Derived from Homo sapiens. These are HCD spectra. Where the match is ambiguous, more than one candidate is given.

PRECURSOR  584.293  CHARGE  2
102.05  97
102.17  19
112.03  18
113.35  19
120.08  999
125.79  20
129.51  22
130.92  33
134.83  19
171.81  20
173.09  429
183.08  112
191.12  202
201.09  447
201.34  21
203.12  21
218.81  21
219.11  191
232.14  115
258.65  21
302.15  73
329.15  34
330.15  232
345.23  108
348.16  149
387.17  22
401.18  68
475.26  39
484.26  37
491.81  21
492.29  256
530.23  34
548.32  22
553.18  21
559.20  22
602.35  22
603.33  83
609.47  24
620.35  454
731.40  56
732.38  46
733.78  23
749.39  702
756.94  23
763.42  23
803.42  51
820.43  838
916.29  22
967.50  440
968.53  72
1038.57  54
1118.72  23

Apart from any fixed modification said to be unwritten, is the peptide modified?
None to report.

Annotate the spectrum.
102.05 a1; 120.08 imm F; 173.09 a2; 183.08 b2-H2O; 191.12 int(AF-CO); 201.09 b2; 219.11 int(AF); 232.14 y2; 330.15 b3-H2O; 345.23 y3; 348.16 b3; 401.18 b4-H2O; 484.26 y8++; 492.29 y4; 603.33 y5-NH3; 620.35 y5; 749.39 y6; 820.43 y7; 967.50 y8

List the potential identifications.
EAFAEQFLRG
Estimated probability: 0.99